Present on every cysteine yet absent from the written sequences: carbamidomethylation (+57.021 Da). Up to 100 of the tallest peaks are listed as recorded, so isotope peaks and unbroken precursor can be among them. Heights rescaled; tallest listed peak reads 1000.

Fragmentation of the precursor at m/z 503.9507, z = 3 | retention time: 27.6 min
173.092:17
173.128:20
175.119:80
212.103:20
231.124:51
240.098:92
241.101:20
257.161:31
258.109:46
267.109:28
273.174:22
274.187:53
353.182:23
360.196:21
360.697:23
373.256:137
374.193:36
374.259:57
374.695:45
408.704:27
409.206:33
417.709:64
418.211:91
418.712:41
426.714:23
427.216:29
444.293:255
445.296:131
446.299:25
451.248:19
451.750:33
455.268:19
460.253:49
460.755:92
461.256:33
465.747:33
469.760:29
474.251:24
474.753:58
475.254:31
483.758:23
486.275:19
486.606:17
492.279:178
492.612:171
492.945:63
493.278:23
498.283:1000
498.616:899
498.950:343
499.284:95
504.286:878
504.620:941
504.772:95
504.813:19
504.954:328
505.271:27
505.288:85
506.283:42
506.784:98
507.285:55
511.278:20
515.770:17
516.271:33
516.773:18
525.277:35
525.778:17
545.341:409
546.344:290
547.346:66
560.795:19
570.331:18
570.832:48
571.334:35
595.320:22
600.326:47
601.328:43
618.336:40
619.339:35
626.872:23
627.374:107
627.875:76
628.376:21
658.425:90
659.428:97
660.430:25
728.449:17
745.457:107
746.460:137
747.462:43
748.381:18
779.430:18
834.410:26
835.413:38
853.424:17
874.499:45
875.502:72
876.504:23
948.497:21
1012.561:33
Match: EQLKHESLTAVVR
Probability correct: 99%
Monoisotopic mass: 1508.8311 Da
Error: -0.5 ppm
Matched intensity: 24%
Bond coverage: 11 of 12
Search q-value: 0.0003
Ion assignments: 173.092 [int TA] | 175.119 [y1] | 240.098 [b2-18] | 241.101 [b2-18+i] | 257.161 [y2-17] | 258.109 [b2] | 267.109 [int HE] | 273.174 [y5^2] | 274.187 [y2] | 353.182 [b3-18] | 373.256 [y3] | 374.193 [b6-18^2] | 374.259 [y3+i] | 417.709 [b7-18^2] | 426.714 [b7^2] | 444.293 [y4] | 445.296 [y4+i] | 446.299 [y4+2i] | 474.251 [b8-18^2] | 506.283 [y9^2] | 545.341 [y5] | 546.344 [y5+i] | 547.346 [y5+2i] | 570.331 [y10^2] | 618.336 [b5-18] | 626.872 [y11^2] | 658.425 [y6] | 745.457 [y7] | 834.410 [b7-18] | 874.499 [y8]

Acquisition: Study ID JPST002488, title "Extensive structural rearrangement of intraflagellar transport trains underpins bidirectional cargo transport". The sample analysed here came from Chlamydomonas reinhardtii. The study determines the structure of retrograde intraflagellar transport trains in Chlamydomonas cilia using cryo-electron tomography and in situ cross-linking mass spectrometry. Cilia from a temperature-sensitive dynein-2 mutant, shifted to the restrictive temperature to enrich retrograde trains, were cross-linked with DSSO during deciliation. Size-exclusion fractions of the digest were analysed by LC-MS in two independent preparations. Conditions of this sample: strain: CC-4422 (dhc1b-3, mt+); genotype: dhc1b-3 temperature-sensitive dynein-2 heavy chain mutant; material: cilia; treatment: 34 °C for 10 hours, in situ DSSO cross-linking; medium: Tris-acetate-phosphate (TAP); extract: DSSO cross-linked peptides, size exclusion chromatography fraction; fraction: SEC B12. Proteolysis was carried out with trypsin. Instrument = Orbitrap Eclipse.